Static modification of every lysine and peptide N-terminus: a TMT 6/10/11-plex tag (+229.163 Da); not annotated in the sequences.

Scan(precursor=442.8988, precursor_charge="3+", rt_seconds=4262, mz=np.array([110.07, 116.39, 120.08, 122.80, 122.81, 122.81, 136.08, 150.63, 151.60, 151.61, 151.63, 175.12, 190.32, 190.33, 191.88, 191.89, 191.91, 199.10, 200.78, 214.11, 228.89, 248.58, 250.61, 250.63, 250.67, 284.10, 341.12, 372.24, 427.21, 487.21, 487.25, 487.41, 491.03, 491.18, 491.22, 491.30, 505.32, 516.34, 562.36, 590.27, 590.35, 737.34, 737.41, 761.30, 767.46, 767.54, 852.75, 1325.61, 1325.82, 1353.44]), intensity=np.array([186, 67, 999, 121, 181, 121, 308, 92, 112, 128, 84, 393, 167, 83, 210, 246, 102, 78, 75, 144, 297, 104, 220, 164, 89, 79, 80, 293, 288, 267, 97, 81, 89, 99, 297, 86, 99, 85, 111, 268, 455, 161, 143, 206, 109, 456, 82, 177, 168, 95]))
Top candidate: AAAFFYHDR, near certain, 98%
Mods: only the fixed ones; Chemical formula: C60[13C]4H88N15[15N]O15; Mass error: +2.0 ppm; Intensity explained: 41%; Bonds covered: 5 of 8; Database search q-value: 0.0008; Residues the ladder does not order: A1-A2, A3-F4, H7-D8
Peak identities: [(110.07, "immonium H"), (120.08, "immonium F"), (136.08, "immonium Y"), (175.12, "y1"), (214.11, "y3++"), (372.24, "b2"), (427.21, "y3"), (562.36, "a4"), (590.27, "y4"), (590.35, "b4"), (737.34, "y5"), (737.41, "b5")]

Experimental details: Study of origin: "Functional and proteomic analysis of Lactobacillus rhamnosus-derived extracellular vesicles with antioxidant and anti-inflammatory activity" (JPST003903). Sample species: Lacticaseibacillus rhamnosus. The sample: strain: BS-Pro-8 (KCTC 15876BP); material: bacterial vesicles (extracellular vesicles and cell-derived vesicles, pooled); method: TMT 6-plex, nano-LC C18, Orbitrap Exploris 480; tmt channels: extracellular vesicles and cell-derived vesicles. Proteolysis: trypsin. Fragmentation method: HCD.